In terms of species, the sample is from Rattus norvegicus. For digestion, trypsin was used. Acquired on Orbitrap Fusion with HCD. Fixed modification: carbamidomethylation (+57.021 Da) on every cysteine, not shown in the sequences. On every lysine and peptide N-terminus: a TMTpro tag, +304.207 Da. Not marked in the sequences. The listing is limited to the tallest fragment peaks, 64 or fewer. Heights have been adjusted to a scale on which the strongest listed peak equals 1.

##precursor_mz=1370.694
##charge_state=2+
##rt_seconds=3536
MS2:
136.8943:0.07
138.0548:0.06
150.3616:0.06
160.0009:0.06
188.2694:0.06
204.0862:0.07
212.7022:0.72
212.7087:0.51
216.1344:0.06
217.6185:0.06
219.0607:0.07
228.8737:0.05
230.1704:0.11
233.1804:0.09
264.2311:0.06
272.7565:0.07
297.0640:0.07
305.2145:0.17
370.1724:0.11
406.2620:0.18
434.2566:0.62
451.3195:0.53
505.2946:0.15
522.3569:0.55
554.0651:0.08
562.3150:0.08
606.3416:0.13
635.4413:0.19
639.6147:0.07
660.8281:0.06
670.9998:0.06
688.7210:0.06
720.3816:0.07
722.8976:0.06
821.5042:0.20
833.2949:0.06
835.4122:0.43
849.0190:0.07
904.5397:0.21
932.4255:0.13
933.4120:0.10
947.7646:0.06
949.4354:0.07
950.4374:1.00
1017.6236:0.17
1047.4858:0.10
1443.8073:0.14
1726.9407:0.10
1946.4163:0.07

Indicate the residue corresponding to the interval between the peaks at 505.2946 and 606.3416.
Between the peaks lies a gap of 101.0470, matching threonine (T), for which the residue mass is 101.0477.

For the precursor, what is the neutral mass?
Multiplying (m/z − 1.00728) by 2 gives a neutral mass of 2739.373 Da.

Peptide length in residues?
Peptide length = 20 residues.

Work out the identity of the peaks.
ion	m/z
y1	451.3195
y2	522.3569
y3	635.4413
y5	821.5042
b1	434.2566
b2	505.2946
b3	606.3416
b4	720.3816
b5	835.4122
b6	950.4374
b7	1047.4858
y6-CH4SO	904.5397
y7-CH4SO	1017.6236
y12-CH4SO	1443.8073
y14-CH4SO	1726.9407
b6-H2O	932.4255
b6-NH3	933.4120
a1	406.2620
internal PSGQ	370.1724
whole tag	305.2145

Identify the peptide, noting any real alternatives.
* EATNDDPWGPSGQLM(ox)GEIAK, confident

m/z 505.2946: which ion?
The ion b2 gives the peak at m/z 505.2946; it corresponds to the first 2 residues (EA), charge 1+.

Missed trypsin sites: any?
No site was missed.

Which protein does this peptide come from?
Clathrin interactor 1 (Clint1, A0A0G2JW94), residues 30 to 49; number of other genes with the same peptide: 1.

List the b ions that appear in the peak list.
b1, b2, b3, b4, b5, b6 and b7.